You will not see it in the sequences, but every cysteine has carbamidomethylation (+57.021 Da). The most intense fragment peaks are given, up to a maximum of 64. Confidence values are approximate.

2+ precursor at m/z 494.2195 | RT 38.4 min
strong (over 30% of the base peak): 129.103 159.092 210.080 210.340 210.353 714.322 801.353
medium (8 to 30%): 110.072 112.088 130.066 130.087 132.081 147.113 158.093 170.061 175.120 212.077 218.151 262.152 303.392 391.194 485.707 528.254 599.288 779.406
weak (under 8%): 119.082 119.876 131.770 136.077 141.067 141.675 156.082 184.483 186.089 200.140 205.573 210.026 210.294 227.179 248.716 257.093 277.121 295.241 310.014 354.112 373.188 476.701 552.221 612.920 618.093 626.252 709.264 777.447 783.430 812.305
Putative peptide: WSDAHESR (0.99)
Molecular formula: C41H58N14O15
Calculated mass: 986.4206 Da
Explained intensity: 37%
Bonds covered: 7 of 7
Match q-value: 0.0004
Measured neutral mass: 986.424 Da
Order not shown by the fragments: none
What each peak is: 159.092 = W immonium, 801.353 = y7, 714.322 = y6, 262.152 = y2, 599.288 = y5, 485.707 = p-NH3 2+, 158.093 = y1-NH3, 175.120 = y1, 110.072 = H immonium, 391.194 = y3, 528.254 = y4, 112.088 = R-NH3 immonium, 373.188 = y3-H2O

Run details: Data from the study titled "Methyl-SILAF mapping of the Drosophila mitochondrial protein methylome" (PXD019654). Taxon: Drosophila melanogaster. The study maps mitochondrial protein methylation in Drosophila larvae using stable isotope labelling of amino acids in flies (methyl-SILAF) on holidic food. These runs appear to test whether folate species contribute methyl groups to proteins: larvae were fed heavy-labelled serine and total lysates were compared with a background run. The peptides result from digestion with trypsin. Method used for fragmentation: HCD.